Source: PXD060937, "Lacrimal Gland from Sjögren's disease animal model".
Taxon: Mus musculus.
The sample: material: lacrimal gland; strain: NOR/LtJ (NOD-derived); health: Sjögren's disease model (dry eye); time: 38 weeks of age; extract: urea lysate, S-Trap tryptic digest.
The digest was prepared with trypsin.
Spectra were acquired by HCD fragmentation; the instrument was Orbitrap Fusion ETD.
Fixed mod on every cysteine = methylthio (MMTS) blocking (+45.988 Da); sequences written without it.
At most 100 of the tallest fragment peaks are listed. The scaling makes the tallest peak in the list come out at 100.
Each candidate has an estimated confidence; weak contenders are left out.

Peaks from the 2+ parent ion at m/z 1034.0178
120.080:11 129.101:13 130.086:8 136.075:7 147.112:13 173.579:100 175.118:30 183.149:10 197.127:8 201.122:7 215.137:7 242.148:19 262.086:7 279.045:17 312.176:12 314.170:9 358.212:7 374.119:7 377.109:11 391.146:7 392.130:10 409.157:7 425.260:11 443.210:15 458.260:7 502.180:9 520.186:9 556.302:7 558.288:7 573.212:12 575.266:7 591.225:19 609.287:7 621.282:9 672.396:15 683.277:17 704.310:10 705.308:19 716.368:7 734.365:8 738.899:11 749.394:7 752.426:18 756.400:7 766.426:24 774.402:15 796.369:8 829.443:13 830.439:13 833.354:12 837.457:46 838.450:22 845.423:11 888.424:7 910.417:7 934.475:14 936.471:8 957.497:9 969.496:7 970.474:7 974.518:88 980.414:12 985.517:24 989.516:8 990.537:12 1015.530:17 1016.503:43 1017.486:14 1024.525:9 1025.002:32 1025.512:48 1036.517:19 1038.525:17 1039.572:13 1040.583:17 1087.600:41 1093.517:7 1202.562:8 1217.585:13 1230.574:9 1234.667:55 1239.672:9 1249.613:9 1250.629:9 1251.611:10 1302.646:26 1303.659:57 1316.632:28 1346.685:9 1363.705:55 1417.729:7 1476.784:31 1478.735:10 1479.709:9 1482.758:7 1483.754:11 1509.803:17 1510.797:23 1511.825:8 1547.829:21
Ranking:
#1 ECLQALEFLHANQVIHR: 99%
Modifications: only the fixed ones; Molecular formula: C90H143N27O25S2; Precursor error: +1.0 ppm; Matched intensity: 46%; Cleavages seen: 14 of 16; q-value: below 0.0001; From protein: Serine/threonine-protein kinase PAK 2 (Pak2, Q8CIN4); Location: 351-367; Protein's organism: Mus musculus
Annotation: 120.08 immonium F | 175.12 y1 | 242.15 int. LQ | 279.05 b2 | 312.18 y2 | 314.17 int. ALE | 374.12 b3-H2O | 391.15 int. CLQ | 392.13 b3 | 425.26 y3 | 502.18 b4-H2O | 520.19 b4 | 573.21 b5-H2O | 591.23 b5 | 704.31 b6 | 738.90 y12^2+ | 749.39 y6-NH3 | 766.43 y6 | 829.44 y14-H2O^2+ | 833.35 b7 | 837.46 y7 | 838.45 y14^2+ | 957.50 y8-NH3 | 969.50 y16^2+ | 974.52 y8 | 980.41 b8 | 1025.00 p-H2O^2+ | 1025.51 p-NH3^2+ | 1087.60 y9 | 1093.52 b9 | 1202.56 a10 | 1230.57 b10 | 1234.67 y10 | 1346.69 y11-NH3 | 1363.71 y11 | 1476.78 y12 | 1547.83 y13